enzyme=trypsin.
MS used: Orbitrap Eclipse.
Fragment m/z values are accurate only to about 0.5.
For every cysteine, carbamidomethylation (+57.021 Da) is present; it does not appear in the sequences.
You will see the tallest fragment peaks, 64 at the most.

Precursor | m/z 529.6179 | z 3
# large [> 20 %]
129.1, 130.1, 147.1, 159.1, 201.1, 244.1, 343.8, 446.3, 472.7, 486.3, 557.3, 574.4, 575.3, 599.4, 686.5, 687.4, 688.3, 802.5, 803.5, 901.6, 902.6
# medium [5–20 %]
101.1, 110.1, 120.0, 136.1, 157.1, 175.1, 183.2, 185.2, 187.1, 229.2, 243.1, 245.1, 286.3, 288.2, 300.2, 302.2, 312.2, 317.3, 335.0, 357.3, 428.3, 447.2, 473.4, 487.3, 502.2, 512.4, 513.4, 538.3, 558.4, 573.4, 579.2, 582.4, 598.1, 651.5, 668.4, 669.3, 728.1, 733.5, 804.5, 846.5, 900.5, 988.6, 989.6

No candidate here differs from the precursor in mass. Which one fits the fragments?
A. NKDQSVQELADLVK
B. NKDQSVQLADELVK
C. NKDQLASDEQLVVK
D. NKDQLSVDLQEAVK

Candidate D: NKDQLSVDLQEAVK.

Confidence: very strong
Peaks accounted for: 147.1 = y1; 317.3 = y3; 446.3 = y4; 574.4 = y5; 687.4 = y6; 802.5 = y7; 901.6 = y8; 988.6 = y9; 243.1 = b2; 486.3 = b4; 599.4 = b5; 686.5 = b6; 343.8 = b6(2+); 900.5 = b8; 229.2 = y2-NH3; 428.3 = y4-H2O; 557.3 = y5-NH3; 582.4 = b5-NH3; 668.4 = b6-H2O; 300.2 = b5(2+) or y3-NH3; 487.3 = b4 M+1; 558.4 = y5-NH3 M+1; 688.3 = y6 M+1; 803.5 = y7 M+1